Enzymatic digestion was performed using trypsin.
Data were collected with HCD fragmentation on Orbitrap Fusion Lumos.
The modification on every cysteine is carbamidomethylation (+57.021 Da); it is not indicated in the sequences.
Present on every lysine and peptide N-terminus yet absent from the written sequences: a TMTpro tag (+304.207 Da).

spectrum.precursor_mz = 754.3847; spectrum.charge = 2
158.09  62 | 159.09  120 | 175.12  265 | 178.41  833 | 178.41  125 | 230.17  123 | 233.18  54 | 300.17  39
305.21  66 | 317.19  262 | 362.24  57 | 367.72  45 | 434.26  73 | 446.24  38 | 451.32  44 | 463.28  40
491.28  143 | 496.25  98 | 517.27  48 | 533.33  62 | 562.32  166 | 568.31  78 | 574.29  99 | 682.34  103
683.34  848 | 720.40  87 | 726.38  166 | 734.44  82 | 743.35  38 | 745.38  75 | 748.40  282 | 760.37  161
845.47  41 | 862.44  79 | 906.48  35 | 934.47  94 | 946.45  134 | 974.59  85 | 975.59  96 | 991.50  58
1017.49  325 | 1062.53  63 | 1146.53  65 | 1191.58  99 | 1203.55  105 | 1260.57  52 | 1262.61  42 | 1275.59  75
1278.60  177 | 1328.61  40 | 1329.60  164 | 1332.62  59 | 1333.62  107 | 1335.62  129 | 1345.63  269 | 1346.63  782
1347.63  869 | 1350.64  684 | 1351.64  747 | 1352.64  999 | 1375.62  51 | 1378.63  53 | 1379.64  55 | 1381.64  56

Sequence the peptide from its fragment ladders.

The precursor appears at m/z 754.3847 with charge 2+; its neutral mass is 1506.755 Da.

y ladder, read from the C-terminal end, beginning with water plus a proton (19.018):
y1 175.12: +156.10 = R
y3 317.19: +142.07 = a mass that would fit A + A
y4 446.24: +129.05 = E
y5 517.27: +71.03 = A
y6 574.29: +57.02 = G
y7 760.37: +186.08 = W
y8 946.45: +186.08 = W
y9 1017.49: +71.04 = A
y10 1146.53: +129.04 = E
From the final y ion to the whole peptide (MH+): 361.23 = G with the terminal +304.21

b series, N-terminal end first, starting from the mass of a proton (1.007):
b1 362.24: +361.23 = G with the terminal +304.21
b2 491.28: +129.04 = E
b3 562.32: +71.04 = A
b4 748.40: +186.08 = W
b5 934.47: +186.07 = W
b6 991.50: +57.03 = G
b7 1062.53: +71.03 = A
b8 1191.58: +129.05 = E
b9 1262.61: +71.03 = A
Going from the last b ion to the whole peptide (MH+ minus water): 227.14 = a gap (could be A + R, or L/I + N, or Q + V, in either order)

Joining the ladders at b 1262.61 and y 175.12: 71.04 = A

Calculated mass 1506.754 Da; matched peptide GEAWWGAEAAR.

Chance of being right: 0.99
Peak labels: 158.09 (y1-NH3), 159.09 (imm W), 175.12 (y1), 300.17 (y3-NH3), 305.21 (intact tag), 317.19 (y3), 362.24 (b1), 446.24 (y4), 463.28 (a2), 491.28 (b2), 517.27 (y5), 562.32 (b3), 574.29 (y6), 720.40 (a4), 743.35 (y7-NH3), 745.38 (p-H2O++), 748.40 (b4), 760.37 (y7), 906.48 (a5), 934.47 (b5), 946.45 (y8), 991.50 (b6), 1017.49 (y9), 1062.53 (b7), 1146.53 (y10), 1191.58 (b8), 1262.61 (b9)